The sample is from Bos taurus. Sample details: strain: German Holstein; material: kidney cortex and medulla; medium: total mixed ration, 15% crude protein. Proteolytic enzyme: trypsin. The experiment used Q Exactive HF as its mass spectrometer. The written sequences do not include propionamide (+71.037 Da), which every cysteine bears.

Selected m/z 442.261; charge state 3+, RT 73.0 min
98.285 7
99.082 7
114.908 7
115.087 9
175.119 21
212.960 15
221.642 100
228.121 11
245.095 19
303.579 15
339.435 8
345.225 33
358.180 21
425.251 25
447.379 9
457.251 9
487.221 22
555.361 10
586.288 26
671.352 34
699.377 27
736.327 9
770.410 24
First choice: VPM(ox)LELALPGLR, high, 99%
Chemical formula: C60H105N15O16S
Calculated mass: 1323.7584 Da
Intensity explained: 72%
Bonds covered: 7 of 11
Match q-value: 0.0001
Protein: Sulfotransferase 1B1 (SULT1B1, Q3T0Y3)
Location: 79-90
Protein's organism: Bos taurus
Measured neutral mass: 1323.761 Da
Residues whose order the peaks leave open: V1-L4, G10-L11
Interpreted peaks:
y1	175.119
y4 2+	221.642
PM(ox) internal	245.095
y3	345.225
PM(ox)L internal	358.180
y4-NH3	425.251
b4	457.251
PM(ox)LE internal	487.221
y5	555.361
b5	586.288
b6	699.377
b7	770.410